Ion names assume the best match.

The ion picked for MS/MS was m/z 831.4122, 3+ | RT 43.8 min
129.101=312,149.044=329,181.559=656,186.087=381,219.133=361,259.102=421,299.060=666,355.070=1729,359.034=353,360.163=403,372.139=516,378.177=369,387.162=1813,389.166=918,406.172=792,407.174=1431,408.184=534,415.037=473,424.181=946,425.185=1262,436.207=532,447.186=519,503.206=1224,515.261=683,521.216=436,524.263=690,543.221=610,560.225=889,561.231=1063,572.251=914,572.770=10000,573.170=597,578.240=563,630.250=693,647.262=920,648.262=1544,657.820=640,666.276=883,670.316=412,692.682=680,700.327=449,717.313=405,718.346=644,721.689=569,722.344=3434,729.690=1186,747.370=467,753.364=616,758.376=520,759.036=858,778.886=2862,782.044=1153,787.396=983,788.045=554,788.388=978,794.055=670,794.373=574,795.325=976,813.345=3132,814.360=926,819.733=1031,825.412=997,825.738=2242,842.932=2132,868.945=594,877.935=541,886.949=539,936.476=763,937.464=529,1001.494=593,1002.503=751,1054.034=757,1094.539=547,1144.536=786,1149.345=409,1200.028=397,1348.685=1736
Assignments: {"219.133": "y2", "1348.685": "y13", "387.162": "b3", "515.261": "b9^2+", "1144.536": "b10", "572.770": "b10^2+", "657.820": "b12^2+", "722.344": "b13^2+", "778.886": "b14^2+", "842.932": "b15^2+", "1001.494": "b18^2+", "877.935": "b16-17^2+", "825.412": "prec-18^3+", "825.738": "prec-17^3+"}
Candidates, best first: {"RDDTRINSAN[Deamidated]GLEIKSTEGQSSL": 0.85}
Chemical formula: C100H170N32O42; Mass error: -0.1 ppm; Matched intensity: 38%; Bond coverage: 9 of 22; Precursor neutral mass: 2491.215 Da

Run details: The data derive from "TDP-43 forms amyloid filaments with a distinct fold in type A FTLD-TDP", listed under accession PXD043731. The sample was taken from Homo sapiens. Protein digestion was performed with chymotrypsin. Data were collected with HCD fragmentation on Orbitrap Eclipse.